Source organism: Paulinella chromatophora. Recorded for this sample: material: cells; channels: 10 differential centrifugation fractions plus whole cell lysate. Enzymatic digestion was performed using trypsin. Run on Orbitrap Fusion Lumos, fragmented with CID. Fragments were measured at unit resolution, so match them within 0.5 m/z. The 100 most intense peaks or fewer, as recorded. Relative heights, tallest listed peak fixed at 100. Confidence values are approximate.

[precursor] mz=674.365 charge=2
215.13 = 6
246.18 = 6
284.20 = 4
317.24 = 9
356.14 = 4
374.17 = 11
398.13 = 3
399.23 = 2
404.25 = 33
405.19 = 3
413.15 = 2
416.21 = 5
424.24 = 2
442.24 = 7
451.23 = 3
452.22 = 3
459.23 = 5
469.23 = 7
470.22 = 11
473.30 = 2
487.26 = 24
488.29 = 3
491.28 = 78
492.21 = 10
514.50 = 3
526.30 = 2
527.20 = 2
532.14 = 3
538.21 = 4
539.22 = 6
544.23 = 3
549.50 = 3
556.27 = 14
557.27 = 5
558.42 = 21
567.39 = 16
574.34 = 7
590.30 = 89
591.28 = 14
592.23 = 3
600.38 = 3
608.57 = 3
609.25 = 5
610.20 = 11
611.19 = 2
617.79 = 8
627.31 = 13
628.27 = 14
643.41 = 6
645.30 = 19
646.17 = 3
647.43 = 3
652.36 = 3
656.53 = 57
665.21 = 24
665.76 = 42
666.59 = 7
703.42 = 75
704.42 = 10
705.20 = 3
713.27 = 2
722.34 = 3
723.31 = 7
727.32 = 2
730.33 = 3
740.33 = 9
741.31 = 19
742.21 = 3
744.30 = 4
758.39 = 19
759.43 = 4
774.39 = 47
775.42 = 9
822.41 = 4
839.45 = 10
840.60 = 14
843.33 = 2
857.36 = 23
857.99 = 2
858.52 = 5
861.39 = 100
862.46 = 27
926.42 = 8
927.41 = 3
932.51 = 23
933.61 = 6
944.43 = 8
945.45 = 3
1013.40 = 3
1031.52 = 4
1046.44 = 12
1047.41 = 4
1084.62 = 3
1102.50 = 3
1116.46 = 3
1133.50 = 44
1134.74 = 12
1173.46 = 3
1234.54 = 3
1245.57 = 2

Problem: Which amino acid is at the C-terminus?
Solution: It is arginine (R).

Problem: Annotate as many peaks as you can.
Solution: y(2) at 246.18; y(3) at 317.24; y(4) at 404.25; y(5) at 491.28; y(6) at 590.30; y(7) at 703.42; y(8) at 774.39; y(9) at 861.39; y(10) at 932.51; y(11) at 1046.44; y(12) at 1133.50; y(12)^2 at 567.39; y(13) at 1234.54; y(13)^2 at 617.79; b(2) at 215.13; b(4) at 416.21; b(5) at 487.26; b(6) at 574.34; b(7) at 645.30; b(8) at 758.39; b(9) at 857.36; b(10) at 944.43; b(11) at 1031.52; b(12) at 1102.50; y(5)-18 at 473.30; y(12)-18^2 at 558.42; b(3)-18 at 284.20; b(4)-18 at 398.13; b(5)-18 at 469.23; b(5)-17 at 470.22; b(6)-18 at 556.27; b(7)-18 at 627.31; b(7)-17 at 628.27; b(8)-18 at 740.33; b(8)-17 at 741.31; b(9)-18 at 839.45; b(10)-18 at 926.42; b(12)-18 at 1084.62; a(5) at 459.23; prec-18^2 at 665.76; y(4)+i at 405.19; b(5)+i at 488.29; y(5)+i at 492.21; y(6)+i at 591.28; b(7)+i at 646.17; y(7)+i at 704.42; b(8)-17+i at 742.21; b(8)+i at 759.43; y(8)+i at 775.42; y(9)+i at 862.46; y(10)+i at 933.61; b(10)+i at 945.45; y(11)+i at 1047.41

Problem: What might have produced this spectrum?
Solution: ITSNASAIVSSAAR
Estimated confidence: 0.99

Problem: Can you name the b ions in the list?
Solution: b2, b4, b5, b6, b7, b8, b9, b10, b11 and b12.

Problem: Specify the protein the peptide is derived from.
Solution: Phycocyanin beta subunit (cpcB, B1X534), residues 44 to 57.

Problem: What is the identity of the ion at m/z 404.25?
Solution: mz=404.25; ion=y(4); description=the last 4 residues (SAAR), charge 1+

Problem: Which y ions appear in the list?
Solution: y2, y3, y4, y5, y6, y7, y8, y9, y10, y11, y12 and y13.